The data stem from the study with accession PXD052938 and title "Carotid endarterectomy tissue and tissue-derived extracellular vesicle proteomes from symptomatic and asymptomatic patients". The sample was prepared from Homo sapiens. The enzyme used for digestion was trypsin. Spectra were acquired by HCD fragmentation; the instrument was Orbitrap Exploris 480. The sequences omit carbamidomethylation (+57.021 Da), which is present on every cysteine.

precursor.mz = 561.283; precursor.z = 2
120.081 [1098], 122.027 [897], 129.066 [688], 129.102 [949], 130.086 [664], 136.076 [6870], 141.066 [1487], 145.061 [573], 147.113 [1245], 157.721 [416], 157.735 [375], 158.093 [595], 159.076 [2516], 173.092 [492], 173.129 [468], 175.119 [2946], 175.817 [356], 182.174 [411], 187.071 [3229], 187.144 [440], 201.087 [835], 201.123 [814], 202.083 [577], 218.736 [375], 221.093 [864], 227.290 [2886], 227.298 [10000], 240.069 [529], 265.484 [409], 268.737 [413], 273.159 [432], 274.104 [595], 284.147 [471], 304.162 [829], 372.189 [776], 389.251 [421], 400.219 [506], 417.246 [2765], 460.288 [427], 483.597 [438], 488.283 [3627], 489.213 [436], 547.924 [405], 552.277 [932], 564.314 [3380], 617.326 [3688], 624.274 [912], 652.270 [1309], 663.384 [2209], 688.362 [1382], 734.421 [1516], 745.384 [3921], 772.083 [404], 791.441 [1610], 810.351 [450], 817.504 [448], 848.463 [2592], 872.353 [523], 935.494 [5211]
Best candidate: GESGGAVFLER
P(correct): 99%
Other candidates: none
Molecular formula: C48H76N14O17
Calculated monoisotopic mass: 1120.5513 Da
Matched intensity: 38%
Bond coverage: 9 of 10
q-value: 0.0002
Protein: Complement C2 (C2, P06681)
Protein positions: 677-687
Protein's organism: Homo sapiens
Order not fixed by the main ion series: G1-E2
Fragment matches:
  120.081 imm F
  158.093 y1-NH3
  159.076 a2
  175.119 y1
  187.071 b2
  202.083 internal SGG
  274.104 b3
  304.162 y2
  400.219 y3-NH3
  417.246 y3
  552.277 precursor-H2O++
  564.314 y4
  663.384 y5
  734.421 y6
  791.441 y7
  848.463 y8
  935.494 y9